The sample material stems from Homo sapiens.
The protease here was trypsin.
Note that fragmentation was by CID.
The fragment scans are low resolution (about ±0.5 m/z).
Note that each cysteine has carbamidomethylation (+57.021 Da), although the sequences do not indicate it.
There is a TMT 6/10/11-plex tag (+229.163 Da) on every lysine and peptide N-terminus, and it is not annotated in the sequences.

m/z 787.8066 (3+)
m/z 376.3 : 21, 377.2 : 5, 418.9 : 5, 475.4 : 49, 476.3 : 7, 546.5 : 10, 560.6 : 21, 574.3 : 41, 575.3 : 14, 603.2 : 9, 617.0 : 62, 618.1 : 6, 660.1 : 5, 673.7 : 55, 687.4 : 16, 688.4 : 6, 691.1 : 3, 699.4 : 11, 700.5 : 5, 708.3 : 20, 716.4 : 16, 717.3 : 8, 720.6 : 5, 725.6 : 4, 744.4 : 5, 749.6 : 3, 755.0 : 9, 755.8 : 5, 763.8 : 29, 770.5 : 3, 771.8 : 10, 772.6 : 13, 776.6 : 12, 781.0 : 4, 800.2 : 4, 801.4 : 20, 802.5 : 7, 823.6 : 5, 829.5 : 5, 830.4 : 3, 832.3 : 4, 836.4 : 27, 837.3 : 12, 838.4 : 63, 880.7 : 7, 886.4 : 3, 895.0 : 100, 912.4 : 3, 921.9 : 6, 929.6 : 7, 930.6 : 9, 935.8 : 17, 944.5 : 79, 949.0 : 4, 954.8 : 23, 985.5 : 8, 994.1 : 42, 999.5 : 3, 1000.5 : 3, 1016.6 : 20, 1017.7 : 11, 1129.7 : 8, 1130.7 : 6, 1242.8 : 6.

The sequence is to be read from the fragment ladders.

The precursor at m/z 787.8066, charge 3+, has a neutral mass of 2360.398 Da.

Reading the y ions from the C-terminus, with water plus a proton (19.018) as the start:
y1 376.3: +357.3 = K(+229.16)
y2 475.4: +99.1 = V
y3 574.3: +98.9 = V
y4 687.4: +113.1 = L/I
y5 801.4: +114.0 = N
y6 929.6: +128.2 = Q
y7 1016.6: +87.0 = S
y8 1129.7: +113.1 = L/I
y9 1242.8: +113.1 = L/I
From the last y ion to the intact peptide (MH+): 1118.6 = residues left unassigned

Take a proton (1.007) as the start and read the b series from the N-terminus:
b(n) 699.4: +698.4 = residues left unassigned
b(n) 836.4: +137.0 = H

The complement of y 1242.8 lies 283.2 from b 836.4: a mass that would fit P + W

Partial sequence: (698.4 Da)H(283.2 Da)LLSQNLVVK. Any L could be I.

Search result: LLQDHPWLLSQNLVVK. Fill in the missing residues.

Gap 698.4 -> [+229.1629]-LLQD (698.417)
Gap 283.2 -> PW (283.132)
Its calculated mass is 2360.399 Da, and the precursor gives 2360.398.

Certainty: 0.99
Identified fragments:
- y1, 376.3
- y1 iso1, 377.2
- b5++, 418.9
- y2, 475.4
- y2 iso1, 476.3
- b7++, 560.6
- y3, 574.3
- y3 iso1, 575.3
- b8++, 617.0
- b9++, 673.7
- y4, 687.4
- y4 iso1, 688.4
- b4, 699.4
- b4 iso1, 700.5
- y11++, 763.8
- b11-H2O++, 771.8
- b11++, 781.0
- y5, 801.4
- y5 iso1, 802.5
- b5, 836.4
- b5 iso1, 837.3
- b12++, 838.4
- b13++, 895.0
- y6, 929.6
- b14++, 944.5
- y7, 1016.6
- y7 iso1, 1017.7
- y8, 1129.7
- y8 iso1, 1130.7
- y9, 1242.8